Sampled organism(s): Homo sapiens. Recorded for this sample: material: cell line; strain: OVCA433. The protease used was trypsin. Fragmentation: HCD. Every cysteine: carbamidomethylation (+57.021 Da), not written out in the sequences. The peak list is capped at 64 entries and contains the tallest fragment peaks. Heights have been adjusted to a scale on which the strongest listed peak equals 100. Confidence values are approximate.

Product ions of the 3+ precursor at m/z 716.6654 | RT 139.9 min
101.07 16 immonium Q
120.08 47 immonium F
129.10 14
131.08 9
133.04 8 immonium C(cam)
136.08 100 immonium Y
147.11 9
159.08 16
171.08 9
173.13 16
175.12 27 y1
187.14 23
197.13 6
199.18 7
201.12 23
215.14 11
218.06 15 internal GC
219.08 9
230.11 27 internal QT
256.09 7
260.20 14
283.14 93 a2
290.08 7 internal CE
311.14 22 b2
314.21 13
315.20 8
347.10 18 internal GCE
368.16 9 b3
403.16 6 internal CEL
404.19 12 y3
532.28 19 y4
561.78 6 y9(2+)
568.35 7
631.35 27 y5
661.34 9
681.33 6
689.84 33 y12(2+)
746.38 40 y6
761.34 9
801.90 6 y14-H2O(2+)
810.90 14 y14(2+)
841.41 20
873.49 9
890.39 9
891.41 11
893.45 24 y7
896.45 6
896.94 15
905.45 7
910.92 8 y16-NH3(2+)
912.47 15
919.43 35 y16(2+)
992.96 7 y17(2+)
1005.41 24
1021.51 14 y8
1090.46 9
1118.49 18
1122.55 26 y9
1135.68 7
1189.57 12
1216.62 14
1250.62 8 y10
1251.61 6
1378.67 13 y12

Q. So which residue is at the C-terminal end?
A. That is arginine (R).

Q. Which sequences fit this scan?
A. YFGCELGAQTQFDVKNDR
Chance of being right: 99%

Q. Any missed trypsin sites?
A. Yes: after K15 (1 in all).